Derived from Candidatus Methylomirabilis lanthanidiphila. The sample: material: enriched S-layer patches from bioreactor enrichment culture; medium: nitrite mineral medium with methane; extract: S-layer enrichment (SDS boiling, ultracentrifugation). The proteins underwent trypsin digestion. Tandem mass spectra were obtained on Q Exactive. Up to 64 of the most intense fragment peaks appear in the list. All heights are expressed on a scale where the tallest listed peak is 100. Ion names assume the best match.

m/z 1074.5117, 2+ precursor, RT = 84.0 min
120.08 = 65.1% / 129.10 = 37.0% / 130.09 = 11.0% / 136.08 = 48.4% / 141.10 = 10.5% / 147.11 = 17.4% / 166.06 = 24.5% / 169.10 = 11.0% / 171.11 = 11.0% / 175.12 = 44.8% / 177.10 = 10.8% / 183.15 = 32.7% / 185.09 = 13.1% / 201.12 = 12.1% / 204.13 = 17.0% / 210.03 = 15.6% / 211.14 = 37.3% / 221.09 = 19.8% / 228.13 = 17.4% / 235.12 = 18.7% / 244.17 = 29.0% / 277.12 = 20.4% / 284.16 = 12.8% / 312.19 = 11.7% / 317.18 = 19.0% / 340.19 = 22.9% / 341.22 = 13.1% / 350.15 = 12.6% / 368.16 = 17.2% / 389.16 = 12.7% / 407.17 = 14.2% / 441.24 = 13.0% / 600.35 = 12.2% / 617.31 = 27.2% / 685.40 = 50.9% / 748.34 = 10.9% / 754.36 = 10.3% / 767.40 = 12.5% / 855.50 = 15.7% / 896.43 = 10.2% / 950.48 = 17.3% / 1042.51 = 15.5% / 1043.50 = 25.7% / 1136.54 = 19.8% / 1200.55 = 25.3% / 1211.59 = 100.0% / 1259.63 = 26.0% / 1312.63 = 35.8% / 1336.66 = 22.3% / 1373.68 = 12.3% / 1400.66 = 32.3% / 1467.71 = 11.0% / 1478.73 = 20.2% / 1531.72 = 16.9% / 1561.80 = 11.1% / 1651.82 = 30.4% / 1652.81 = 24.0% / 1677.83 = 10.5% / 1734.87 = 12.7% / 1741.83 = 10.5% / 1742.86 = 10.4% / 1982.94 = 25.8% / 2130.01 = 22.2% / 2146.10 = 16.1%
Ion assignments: y1+ +R (175.12), y6+ (754.36), y12+ (1400.66), y15+ +PLM (1741.83), y18+ +PSG (1982.94), b1+ +(+27.99)-H (166.06), b3+ +PS (350.15), b4+ +G (407.17), b6+ +PL (617.31), b7+ +M (748.34), y8-CH4SO+ (950.48), y10-CH4SO+ (1136.54), y12-CH4SO+ (1336.66), y13-CH4SO+ (1467.71), y15-CH4SO+ (1677.83), b4-H2O+ (389.16), a2+ (235.12), immonium Y (136.08)
Potential peptides:
1. (+27.99)-HPSGPLMSIADLM(+15.99)GMEYVR - 35%
2. other - 65%